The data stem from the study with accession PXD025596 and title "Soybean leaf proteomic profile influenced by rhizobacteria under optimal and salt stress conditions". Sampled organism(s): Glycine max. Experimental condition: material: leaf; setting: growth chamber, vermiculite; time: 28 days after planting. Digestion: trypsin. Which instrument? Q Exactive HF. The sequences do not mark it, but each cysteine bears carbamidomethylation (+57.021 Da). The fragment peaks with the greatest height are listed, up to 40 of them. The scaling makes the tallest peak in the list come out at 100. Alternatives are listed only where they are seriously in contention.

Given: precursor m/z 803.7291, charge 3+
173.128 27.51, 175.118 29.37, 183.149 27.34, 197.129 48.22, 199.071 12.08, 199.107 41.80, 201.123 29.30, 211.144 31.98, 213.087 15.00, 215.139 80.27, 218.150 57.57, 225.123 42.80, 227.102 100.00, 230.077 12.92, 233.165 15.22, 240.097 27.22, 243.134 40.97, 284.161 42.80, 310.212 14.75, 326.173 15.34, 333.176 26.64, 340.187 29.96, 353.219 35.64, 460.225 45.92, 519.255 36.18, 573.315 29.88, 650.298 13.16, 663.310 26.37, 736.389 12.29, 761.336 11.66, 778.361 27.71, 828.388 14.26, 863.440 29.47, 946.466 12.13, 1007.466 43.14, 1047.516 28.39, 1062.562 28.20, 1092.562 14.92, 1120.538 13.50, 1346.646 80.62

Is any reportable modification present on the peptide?
Negative.

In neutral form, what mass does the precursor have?
In daltons, 2408.165, from (m/z − 1.00728) × 3.

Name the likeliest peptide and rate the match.
* GSQQYVSLTVPELTQQMWDAK - 99%

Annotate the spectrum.
y2-NH3 201.12, y2 218.15, int VPE 326.17, y3 333.18, int PEL 340.19, y4 519.26, y5 650.30, b6 663.31, y6-NH3 761.34, y6 778.36, b8 863.44, b9-H2O 946.47, y8 1007.47, y9 1120.54, y11 1346.65

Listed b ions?
b6 and b8.

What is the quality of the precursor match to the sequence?
Error in ppm: -1.1 (calculated m/z 803.7300).

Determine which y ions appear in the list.
y2, y3, y4, y5, y6, y8, y9 and y11.

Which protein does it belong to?
Tubulin beta chain (LOC100781043, I1MC39), residues 279 to 299 (other genes whose proteins hold it: 4).